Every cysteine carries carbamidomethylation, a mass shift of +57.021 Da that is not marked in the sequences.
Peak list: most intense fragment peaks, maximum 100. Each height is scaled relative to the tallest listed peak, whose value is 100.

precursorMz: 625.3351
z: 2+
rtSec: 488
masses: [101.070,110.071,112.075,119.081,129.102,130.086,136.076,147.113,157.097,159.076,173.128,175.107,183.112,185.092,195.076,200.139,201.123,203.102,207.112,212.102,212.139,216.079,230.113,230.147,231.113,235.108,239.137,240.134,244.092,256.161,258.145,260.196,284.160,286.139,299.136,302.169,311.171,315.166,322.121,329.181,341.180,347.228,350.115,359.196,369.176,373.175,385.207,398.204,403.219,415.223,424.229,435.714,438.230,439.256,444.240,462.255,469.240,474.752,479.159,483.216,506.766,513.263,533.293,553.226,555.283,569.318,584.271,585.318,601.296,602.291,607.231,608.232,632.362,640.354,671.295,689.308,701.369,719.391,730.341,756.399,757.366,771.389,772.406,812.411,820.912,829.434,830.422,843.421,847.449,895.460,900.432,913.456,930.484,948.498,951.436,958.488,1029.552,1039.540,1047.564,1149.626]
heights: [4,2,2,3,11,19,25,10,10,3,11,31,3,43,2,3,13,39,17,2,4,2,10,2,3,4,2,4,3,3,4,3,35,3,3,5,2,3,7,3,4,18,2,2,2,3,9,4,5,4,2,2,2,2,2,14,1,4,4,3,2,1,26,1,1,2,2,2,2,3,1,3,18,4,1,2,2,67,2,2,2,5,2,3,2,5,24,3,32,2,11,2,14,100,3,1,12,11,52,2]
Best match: TTVTQSVADSLK
Confidence: secure, 99%
Modified residues: none | Monoisotopic mass: 1248.6561 Da | Mass error: -0.4 ppm | Intensity explained: 76% | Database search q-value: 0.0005 | Measured neutral mass: 1248.656 Da | Order taken from the database: none
Explained peaks: 101.070 [Imm-Q], 129.102 [y1-H2O+], 130.086 [y1-NH3+], 147.113 [y1+], 173.128 [TV-CO internal], 175.107 [a2+], 183.112 [TV-H2O internal], 185.092 [b2-H2O+], 201.123 [TV internal], 203.102 [b2+], 212.102 [TQ-H2O internal], 230.113 [TQ internal], 240.134 [SVA-H2O internal], 258.145 [SVA internal], 260.196 [y2+], 284.160 [b3-H2O+], 286.139 [VAD internal], 302.169 [b3+], 311.171 [VTQ-H2O internal], 315.166 [QSV internal], 329.181 [VTQ internal], 347.228 [y3+], 385.207 [b4-H2O+], 403.219 [b4+], 415.223 [y8-H2O++], 424.229 [y8++], 444.240 [y4-H2O+], 462.255 [y4+], 474.752 [y9++], 513.263 [b5-H2O+], 533.293 [y5+], 632.362 [y6+], 719.391 [y7+], 771.389 [b8-NH3+], 829.434 [y8-H2O+], 830.422 [y8-NH3+], 847.449 [y8+], 930.484 [y9-H2O+], 948.498 [y9+], 1029.552 [y10-H2O+], 1047.564 [y10+]

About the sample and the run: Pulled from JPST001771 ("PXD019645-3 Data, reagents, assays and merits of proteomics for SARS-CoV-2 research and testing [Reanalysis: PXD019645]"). The sample: material: cells. Digestion enzyme: trypsin. Instrument used: Orbitrap Fusion Lumos.